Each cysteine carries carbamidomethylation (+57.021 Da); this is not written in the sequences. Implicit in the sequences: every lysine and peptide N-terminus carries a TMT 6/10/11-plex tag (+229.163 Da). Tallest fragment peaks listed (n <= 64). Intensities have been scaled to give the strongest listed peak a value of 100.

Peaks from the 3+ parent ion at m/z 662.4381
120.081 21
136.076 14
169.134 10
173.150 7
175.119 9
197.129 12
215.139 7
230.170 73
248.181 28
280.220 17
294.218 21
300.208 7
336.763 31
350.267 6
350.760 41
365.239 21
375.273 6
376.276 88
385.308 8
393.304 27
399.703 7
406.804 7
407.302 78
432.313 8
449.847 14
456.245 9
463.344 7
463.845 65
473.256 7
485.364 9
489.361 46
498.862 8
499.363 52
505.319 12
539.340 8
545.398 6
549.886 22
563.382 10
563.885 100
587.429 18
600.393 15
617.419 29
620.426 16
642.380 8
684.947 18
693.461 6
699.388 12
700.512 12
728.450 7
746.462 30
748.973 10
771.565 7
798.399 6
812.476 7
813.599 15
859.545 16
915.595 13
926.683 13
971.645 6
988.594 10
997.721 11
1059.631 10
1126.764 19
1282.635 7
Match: KILLAELEQLK (near certain)
Modifications: only the fixed ones
Calculated mass: 1984.2905 Da
Mass error: +1.0 ppm
Matched intensity: 65%
Source protein: Vimentin (VIM, P08670)
Protein positions: 129-139
Organism: Homo sapiens
Cleavage: one end was not made by the enzyme
Residues whose order the peaks leave open: none
Peak labels: intact tag 230.170; b1++ 294.218; b2++ 350.760; y1 376.276; b3++ 407.302; b4++ 463.845; y2 489.361; b5++ 499.363; b6++ 563.885; b1 587.429; y3-NH3 600.393; y3 617.419; b7++ 620.426; b8++ 684.947; b2 700.512; y4-H2O 728.450; y4 746.462; b9++ 748.973; b3 813.599; y5 859.545; b4 926.683; y6 988.594; b5 997.721; y7 1059.631; b6 1126.764

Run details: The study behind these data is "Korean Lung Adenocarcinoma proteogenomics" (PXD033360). The sample was sourced from Homo sapiens. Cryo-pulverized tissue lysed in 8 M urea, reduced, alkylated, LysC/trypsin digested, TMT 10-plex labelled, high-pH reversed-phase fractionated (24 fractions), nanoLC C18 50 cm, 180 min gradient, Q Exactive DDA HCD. Recorded for this sample: material: lung tissue; clinical group: never-smoker lung adenocarcinoma without EGFR or ALK alteration; extract: tryptic peptides, high-pH reversed-phase fraction, global proteome; fraction: 1. Protein digestion was performed with trypsin. Fragmentation by HCD; spectra measured on Q Exactive.